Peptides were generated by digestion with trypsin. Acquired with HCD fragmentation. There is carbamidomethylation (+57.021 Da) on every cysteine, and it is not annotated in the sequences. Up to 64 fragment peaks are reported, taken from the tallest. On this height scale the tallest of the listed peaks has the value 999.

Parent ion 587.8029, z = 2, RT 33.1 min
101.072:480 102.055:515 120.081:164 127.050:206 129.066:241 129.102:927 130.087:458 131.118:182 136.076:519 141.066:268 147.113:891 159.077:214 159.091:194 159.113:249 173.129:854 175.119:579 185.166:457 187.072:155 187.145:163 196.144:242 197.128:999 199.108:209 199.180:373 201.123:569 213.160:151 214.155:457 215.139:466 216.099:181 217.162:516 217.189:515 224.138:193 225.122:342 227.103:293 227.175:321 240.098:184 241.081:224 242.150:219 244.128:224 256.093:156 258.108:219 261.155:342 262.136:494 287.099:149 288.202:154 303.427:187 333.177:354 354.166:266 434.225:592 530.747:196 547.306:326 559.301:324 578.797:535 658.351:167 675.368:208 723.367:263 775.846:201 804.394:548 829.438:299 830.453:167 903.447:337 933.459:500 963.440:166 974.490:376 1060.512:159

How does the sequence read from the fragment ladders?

The precursor at m/z 587.8029, charge 2+, has a neutral mass of 1173.591 Da.

y series | from C-terminus | start H2O + H+ (19.018):
y1 147.113: +128.095 = K
y2 262.136: +115.023 = D
y3 333.177: +71.041 = A
y4 434.225: +101.048 = T
y5 547.306: +113.081 = L/I
y6 675.368: +128.062 = Q
y8 933.459: +258.091 = tentatively E + E
The last y ion falls 241.14 short of MH+, which corresponds to a mass that would fit L/I + Q

The steps fix <241.14><258.091>QLTADK, where a mass stands for residues that they leave open. Any L could be I.

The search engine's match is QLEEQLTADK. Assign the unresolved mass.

- QL: calculated 241.143, observed 241.14
- EE: calculated 258.085, observed 258.091
Calculated mass 1173.588 Da; observed 1173.591 Da.

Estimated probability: 0.99
Fragment ions: y1 = 147.11 | y2 = 262.14 | y3 = 333.18 | y4 = 434.23 | y5 = 547.31 | y6 = 675.37 | y8 = 933.46 | b2 = 242.15 | y1-H2O = 129.10 | y1-NH3 = 130.09 | y2-H2O = 244.13 | b2-H2O = 224.14 | b2-NH3 = 225.12 | b3-NH3 = 354.17 | b6-H2O = 723.37 | a1 = 101.07 | a2 = 214.16 | parent-H2O++ = 578.80 | imm. E = 102.06